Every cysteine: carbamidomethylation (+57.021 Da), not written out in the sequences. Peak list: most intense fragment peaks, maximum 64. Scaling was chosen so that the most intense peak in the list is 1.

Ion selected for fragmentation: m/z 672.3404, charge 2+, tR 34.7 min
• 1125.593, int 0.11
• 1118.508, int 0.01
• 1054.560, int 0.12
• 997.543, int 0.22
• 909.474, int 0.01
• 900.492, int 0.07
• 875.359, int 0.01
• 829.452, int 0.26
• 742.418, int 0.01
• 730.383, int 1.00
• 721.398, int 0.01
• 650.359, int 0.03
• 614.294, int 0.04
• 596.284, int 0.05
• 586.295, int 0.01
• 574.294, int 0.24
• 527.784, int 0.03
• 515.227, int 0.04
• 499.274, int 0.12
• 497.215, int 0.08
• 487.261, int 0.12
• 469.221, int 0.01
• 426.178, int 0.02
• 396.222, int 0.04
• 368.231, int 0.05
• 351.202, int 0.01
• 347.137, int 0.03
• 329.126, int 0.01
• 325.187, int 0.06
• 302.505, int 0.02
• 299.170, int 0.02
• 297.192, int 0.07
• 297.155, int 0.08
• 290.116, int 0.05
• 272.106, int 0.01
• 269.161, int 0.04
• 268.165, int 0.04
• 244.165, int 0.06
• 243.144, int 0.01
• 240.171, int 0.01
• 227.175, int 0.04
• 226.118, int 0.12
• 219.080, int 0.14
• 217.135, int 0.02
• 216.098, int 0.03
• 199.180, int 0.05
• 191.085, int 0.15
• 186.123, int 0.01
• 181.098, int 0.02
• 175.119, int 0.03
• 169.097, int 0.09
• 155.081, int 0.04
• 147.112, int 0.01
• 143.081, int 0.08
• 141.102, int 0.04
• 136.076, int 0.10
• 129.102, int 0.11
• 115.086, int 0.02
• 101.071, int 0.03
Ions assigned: 101.071 (imm(Q)); 141.102 (internal PA-CO); 155.081 (internal GP); 169.097 (internal PA); 175.119 (y1+); 191.085 (a2+); 216.098 (internal QS); 219.080 (b2+); 226.118 (internal PQ); 268.165 (internal PAV); 272.106 (b3-H2O+); 290.116 (b3+); 297.155 (internal AGPA); 325.187 (internal GPAV); 329.126 (b4-H2O+); 347.137 (b4+); 426.178 (b5-H2O+); 487.261 (y4+); 497.215 (b6-H2O+); 499.274 (y10++); 515.227 (b6+); 527.784 (y11++); 574.294 (y5+); 596.284 (b7-H2O+); 614.294 (b7+); 730.383 (y7+); 829.452 (y8+); 900.492 (y9+); 997.543 (y10+); 1054.560 (y11+); 1125.593 (y12+)
Peptide call: SMAGPAVGVSPQSR (confident)
Calculated monoisotopic mass: 1342.6663 Da; Error: -0.1 ppm; Matched intensity: 80%; Backbone bonds with an ion: 9 of 13; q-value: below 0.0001; Organism: Nasonia vitripennis; Measured neutral mass: 1342.666 Da; Order not fixed by the main ion series: S1-M2, G8-V9, P11-S13

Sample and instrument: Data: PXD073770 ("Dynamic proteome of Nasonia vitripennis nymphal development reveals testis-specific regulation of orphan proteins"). Origin (species): Nasonia vitripennis. The protease used was trypsin. Instrument: Q Exactive HF.